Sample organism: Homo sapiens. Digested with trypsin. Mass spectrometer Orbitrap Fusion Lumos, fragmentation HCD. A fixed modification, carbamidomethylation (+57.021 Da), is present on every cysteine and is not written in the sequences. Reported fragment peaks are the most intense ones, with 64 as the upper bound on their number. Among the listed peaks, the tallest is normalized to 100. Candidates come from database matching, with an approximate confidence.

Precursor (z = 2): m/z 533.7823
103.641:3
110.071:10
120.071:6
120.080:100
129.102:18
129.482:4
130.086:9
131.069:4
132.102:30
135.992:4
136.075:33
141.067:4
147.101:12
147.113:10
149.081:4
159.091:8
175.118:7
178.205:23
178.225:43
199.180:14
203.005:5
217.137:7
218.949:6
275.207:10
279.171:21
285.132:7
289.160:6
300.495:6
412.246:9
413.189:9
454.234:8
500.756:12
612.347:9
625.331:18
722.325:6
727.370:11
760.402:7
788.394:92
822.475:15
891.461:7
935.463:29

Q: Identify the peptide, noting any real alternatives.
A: K(+114.04)PVADYFL (0.95)

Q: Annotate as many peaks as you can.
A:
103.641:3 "?"
110.071:10 "?"
120.071:6 "?"
120.080:100 "immonium F"
129.102:18 "?"
129.482:4 "?"
130.086:9 "?"
131.069:4 "?"
132.102:30 "y1"
135.992:4 "?"
136.075:33 "immonium Y"
141.067:4 "?"
147.101:12 "?"
147.113:10 "?"
149.081:4 "?"
159.091:8 "?"
175.118:7 "?"
178.205:23 "?"
178.225:43 "?"
199.180:14 "?"
203.005:5 "?"
217.137:7 "?"
218.949:6 "?"
275.207:10 "?"
279.171:21 "y2"
285.132:7 "?"
289.160:6 "?"
300.495:6 "?"
412.246:9 "?"
413.189:9 "?"
454.234:8 "?"
500.756:12 "?"
612.347:9 "?"
625.331:18 "b5"
722.325:6 "?"
727.370:11 "y6"
760.402:7 "a6"
788.394:92 "b6"
822.475:15 "?"
891.461:7 "?"
935.463:29 "b7"

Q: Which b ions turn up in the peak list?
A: b5, b6 and b7.

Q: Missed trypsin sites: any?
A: The peptide contains none.

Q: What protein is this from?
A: Serine/threonine-protein phosphatase 4 catalytic subunit (PPP4C, P60510), residues 300 to 307.

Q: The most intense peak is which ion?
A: Identity of m/z 120.080: immonium F - the immonium ion of phenylalanine.